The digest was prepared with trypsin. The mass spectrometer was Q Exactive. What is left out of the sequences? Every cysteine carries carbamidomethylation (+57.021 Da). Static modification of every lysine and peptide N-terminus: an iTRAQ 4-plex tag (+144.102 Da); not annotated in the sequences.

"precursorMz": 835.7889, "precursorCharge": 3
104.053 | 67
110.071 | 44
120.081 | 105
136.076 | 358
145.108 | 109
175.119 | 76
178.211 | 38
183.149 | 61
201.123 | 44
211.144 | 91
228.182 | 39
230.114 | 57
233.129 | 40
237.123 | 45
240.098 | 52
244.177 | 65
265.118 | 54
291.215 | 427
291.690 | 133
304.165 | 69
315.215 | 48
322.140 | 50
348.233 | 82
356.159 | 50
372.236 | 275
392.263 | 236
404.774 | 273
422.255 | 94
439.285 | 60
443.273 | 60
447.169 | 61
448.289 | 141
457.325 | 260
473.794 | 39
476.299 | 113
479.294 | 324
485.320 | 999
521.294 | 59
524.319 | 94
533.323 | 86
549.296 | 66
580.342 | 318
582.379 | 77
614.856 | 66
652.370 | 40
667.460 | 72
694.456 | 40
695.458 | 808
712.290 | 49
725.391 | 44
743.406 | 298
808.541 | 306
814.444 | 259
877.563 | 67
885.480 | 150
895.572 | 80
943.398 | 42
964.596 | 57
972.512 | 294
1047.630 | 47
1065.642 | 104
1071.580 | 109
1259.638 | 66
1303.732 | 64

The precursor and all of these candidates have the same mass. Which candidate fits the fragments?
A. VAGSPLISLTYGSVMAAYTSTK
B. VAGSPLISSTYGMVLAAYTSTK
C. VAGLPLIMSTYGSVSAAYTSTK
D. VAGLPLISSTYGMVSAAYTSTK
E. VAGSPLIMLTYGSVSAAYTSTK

Select D (VAGLPLISSTYGMVSAAYTSTK).

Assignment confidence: very high, 99%
Labelled peaks: y1 at 291.22, y2 at 392.26, y3 at 479.29, y4 at 580.34, y5 at 743.41, y6 at 814.44, y7 at 885.48, y8 at 972.51, y9 at 1071.58, y11 at 1259.64, b1 at 244.18, b2 at 315.22, b3 at 372.24, b4 at 485.32, b5 at 582.38, b6 at 695.46, b7 at 808.54, b8 at 895.57, b12 at 1303.73, y5-H2O at 725.39, b8-H2O at 877.56, b9-H2O at 964.60, b10-H2O at 1065.64, a4 at 457.33, a6 at 667.46, internal-LP-CO at 183.15, internal-IS at 201.12, internal-LP at 211.14, internal-SAA at 230.11, internal-TY-CO at 237.12, internal-TY at 265.12, internal-TYG at 322.14, Imm-M at 104.05, Imm-Y at 136.08, cleaved tag at 145.11